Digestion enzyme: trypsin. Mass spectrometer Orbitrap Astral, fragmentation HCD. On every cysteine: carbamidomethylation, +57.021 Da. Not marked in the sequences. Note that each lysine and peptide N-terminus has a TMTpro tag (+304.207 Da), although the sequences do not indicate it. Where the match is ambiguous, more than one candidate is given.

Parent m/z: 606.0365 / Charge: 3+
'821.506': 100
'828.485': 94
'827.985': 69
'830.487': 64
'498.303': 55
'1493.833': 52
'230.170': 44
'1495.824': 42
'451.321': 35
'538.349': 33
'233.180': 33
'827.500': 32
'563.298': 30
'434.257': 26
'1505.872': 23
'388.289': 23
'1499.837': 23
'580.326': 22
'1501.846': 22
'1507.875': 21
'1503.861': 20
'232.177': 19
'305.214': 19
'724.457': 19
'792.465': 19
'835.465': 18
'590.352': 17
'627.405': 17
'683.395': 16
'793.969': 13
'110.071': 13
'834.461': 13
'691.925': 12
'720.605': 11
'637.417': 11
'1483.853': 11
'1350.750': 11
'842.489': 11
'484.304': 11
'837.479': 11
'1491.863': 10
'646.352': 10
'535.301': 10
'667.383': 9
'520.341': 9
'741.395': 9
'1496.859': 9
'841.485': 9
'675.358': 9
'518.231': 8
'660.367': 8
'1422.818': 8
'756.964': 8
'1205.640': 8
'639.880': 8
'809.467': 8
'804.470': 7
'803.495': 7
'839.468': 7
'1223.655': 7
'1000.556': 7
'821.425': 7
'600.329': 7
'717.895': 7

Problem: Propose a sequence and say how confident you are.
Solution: EEKPSVSK
ID confidence: very strong

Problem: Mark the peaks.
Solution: {"y5": 821.506, "b3^2": 498.303, "y1": 451.321, "y2": 538.349, "b2": 563.298, "b1": 434.257, "cleaved tag": 305.214, "y4": 724.457, "b5^2": 590.352, "y6^2": 627.405, "b7^2": 683.395, "y7^2": 691.925, "y3": 637.417, "a2": 535.301, "y2-H2O": 520.341, "b6^2": 639.880, "y5-NH3": 804.470, "y5-H2O": 803.495}

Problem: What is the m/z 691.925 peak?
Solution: That's y7^2 at m/z 691.925, in other words the last 7 residues (EKPSVSK), charge 2+.

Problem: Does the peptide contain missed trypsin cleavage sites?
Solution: The peptide contains none.

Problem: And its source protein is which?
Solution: Band 4.1-like protein 2 (EPB41L2, O43491), residues 145 to 152.